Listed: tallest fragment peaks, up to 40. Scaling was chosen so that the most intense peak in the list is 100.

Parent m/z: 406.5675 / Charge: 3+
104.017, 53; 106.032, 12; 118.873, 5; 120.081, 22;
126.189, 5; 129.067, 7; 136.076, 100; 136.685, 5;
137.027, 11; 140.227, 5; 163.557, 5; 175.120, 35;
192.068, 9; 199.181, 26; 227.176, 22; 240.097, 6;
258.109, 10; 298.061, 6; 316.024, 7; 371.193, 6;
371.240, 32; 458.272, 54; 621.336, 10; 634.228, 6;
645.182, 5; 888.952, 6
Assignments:
- immonium Y, 136.076
- y4, 458.272
- y1, 175.120
- y3, 371.240
- a2, 199.181
- b2, 227.176
- int(EQ), 258.109
- y5, 621.336
- int(EQ-H2O), 240.097
- int(IEQ), 371.193
Sequence: LIEQLYSPVR (high, 99%)
Modified residues: none | Monoisotopic mass: 1216.6816 Da | Error: -0.7 ppm | Intensity explained: 64% | Bond coverage: 5 of 9 | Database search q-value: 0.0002 | Protein match: Malonyl CoA-acyl carrier protein transacylase (fabD, P71019) | Residues: 247-256 | Organism: Bacillus subtilis | Order not fixed by the main ion series: E3-L5, P8-V9

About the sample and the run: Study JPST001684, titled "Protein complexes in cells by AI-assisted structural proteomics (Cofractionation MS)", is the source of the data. Sample source (organism): Bacillus subtilis subsp. subtilis str. 168. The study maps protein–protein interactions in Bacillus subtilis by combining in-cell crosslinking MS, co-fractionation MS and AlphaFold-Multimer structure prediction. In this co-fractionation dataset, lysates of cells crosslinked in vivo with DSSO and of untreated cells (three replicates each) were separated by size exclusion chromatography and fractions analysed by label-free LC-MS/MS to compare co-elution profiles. Recorded for this sample: strain: 168. The protease used was trypsin. The experiment used Q Exactive as its mass spectrometer.